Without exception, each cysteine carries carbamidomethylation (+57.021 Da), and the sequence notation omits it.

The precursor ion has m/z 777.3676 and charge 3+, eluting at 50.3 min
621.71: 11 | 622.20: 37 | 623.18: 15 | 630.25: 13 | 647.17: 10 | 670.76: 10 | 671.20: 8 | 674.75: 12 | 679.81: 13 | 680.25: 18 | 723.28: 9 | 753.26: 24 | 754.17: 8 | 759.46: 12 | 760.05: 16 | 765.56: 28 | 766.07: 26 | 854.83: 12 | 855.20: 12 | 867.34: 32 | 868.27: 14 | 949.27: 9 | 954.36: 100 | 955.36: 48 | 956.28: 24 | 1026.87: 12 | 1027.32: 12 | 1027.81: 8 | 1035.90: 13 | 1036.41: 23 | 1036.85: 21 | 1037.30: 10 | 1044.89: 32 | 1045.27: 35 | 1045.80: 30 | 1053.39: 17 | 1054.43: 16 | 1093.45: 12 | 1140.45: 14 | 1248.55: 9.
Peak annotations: 622.20 [y6], 753.26 [y7 +M], 867.34 [y8 +N], 954.36 [y9 +S], 1053.39 [y10 +V], 1140.45 [y11 +S], 1045.27 [y20^2], 854.83 [b16^2], 630.25 [b12-18^2], 679.81 [b13-18^2], 723.28 [b14-18^2], 623.18 [y6 M+1], 754.17 [y7 M+1], 868.27 [y8 M+1], 955.36 [y9 M+1]
First choice: LKPEEYQGGTSSVSNMGMMGVK
Estimated probability: 0.90
Alternative assignments: n/a
Modifications: none | Formula: C97H160N26O34S3 | Precursor error: +2.5 ppm | Intensity explained: 50% | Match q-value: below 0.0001 | Measured neutral mass: 2329.081 Da

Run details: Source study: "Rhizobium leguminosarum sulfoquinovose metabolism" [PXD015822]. The material is from Rhizobium cf. leguminosarum. Protein cleavage by trypsin. Instrument: LTQ Orbitrap Elite; fragmentation: CID. Fragment tolerance: 0.5 m/z.